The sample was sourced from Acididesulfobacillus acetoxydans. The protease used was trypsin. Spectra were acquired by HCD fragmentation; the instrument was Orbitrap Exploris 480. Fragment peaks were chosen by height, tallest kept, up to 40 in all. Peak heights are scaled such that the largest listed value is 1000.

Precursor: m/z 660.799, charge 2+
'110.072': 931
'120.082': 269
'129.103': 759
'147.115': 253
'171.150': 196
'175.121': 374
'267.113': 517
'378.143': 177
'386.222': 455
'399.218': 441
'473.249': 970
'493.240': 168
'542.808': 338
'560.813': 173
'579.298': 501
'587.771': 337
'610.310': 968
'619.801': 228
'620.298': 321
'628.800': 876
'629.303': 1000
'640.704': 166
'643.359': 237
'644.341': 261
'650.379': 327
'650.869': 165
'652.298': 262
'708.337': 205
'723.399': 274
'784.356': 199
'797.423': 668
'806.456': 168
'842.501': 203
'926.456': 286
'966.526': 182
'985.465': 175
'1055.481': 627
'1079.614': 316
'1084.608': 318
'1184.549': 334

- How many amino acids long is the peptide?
  It contains 11 residues.

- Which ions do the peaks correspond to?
  - 110.07: immonium H
- 120.08: immonium F
- 175.12: y1
- 386.22: y3
- 473.25: y4
- 493.24: y8²⁺
- 610.31: y5
- 628.80: precursor-CH4SO²⁺
- 629.30: precursor-CH4SO²⁺ iso1
- 652.30: precursor-NH3²⁺
- 723.40: y6
- 784.36: b7-CH4SO
- 985.47: y8

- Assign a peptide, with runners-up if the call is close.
    FGMDM[+15.9949]IHSPNR	0.98

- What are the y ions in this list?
  y1, y3, y4, y5, y6 and y8.